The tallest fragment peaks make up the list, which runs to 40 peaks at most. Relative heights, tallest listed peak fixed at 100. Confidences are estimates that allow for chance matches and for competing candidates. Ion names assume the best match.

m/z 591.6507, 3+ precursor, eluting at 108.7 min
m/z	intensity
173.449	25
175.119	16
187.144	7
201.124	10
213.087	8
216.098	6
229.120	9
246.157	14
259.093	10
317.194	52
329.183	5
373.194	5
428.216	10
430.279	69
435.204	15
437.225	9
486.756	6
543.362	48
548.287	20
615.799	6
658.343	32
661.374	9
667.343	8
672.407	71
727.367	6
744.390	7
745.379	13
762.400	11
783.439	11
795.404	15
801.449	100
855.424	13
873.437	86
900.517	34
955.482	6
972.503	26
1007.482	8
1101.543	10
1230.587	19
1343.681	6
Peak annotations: 175.119 [y1] | 246.157 [y2] | 317.194 [y3] | 430.279 [y4] | 543.362 [y5] | 672.407 [y6] | 801.449 [y7] | 900.517 [y8] | 329.183 [b3] | 658.343 [b6] | 745.379 [b7] | 373.194 [b7++] | 873.437 [b8] | 437.225 [b8++] | 972.503 [b9] | 486.756 [b9++] | 1101.543 [b10] | 1230.587 [b11] | 615.799 [b11++] | 1343.681 [b12] | 783.439 [y7-H2O] | 727.367 [b7-H2O] | 855.424 [b8-H2O] | 428.216 [b8-H2O++] | 955.482 [b9-NH3] | 201.124 [internal LD-CO] | 216.098 [internal SQ] | 229.120 [internal LD] | 259.093 [internal EE]
Possible identities:
#1 KAETLDSQVEELIAAR	99%
Calculated monoisotopic mass: 1771.9316 Da; Share of listed intensity explained: 84%; Bonds covered: 11 of 15; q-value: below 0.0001; Source protein: Cysteine--tRNA ligase (cysS, C0CXI1); Organism: [Clostridium] asparagiforme; Precursor neutral mass: 1771.930 Da

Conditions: Recorded for this sample: material: cell lysate; treatment: vehicle (DMSO); time: 4 h. Protease for the digest: trypsin. Mass spectrometer: Orbitrap Fusion.